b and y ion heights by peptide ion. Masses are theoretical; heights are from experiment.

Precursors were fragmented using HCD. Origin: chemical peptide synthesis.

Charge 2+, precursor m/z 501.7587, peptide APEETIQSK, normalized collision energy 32
147.113	3 y(1)
169.097	11 b(2)
234.145	8 y(2)
298.140	3 b(3)
362.203	7 y(3)
466.240	100 y(8)(2+)
475.287	5 y(4)
528.230	1 b(5)
576.335	11 y(5)
705.378	22 y(6)
834.420	33 y(7)
931.473	5 y(8)

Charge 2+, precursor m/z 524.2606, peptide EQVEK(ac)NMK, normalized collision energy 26
147.113	12 y(1)
258.108	23 b(2)
278.153	9 y(2)
346.176	3 y(5)(2+)
357.177	3 b(3)
392.196	29 y(3)
395.710	29 y(6)(2+)
459.739	2 y(7)(2+)
562.302	54 y(4)
656.325	2 b(5)
691.344	100 y(5)
790.413	89 y(6)

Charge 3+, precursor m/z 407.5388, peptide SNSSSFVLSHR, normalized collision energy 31
156.593	2 y(2)(2+)
175.119	29 y(1)
200.109	3 y(3)(2+)
202.082	22 b(2)
256.651	6 y(4)(2+)
289.114	3 b(3)
306.185	4 y(5)(2+)
312.178	13 y(2)
379.719	4 y(6)(2+)
399.210	68 y(3)
423.235	4 y(7)(2+)
466.751	3 y(8)(2+)
510.267	2 y(9)(2+)
512.294	100 y(4)
611.362	49 y(5)
758.431	17 y(6)
845.463	14 y(7)
932.495	3 y(8)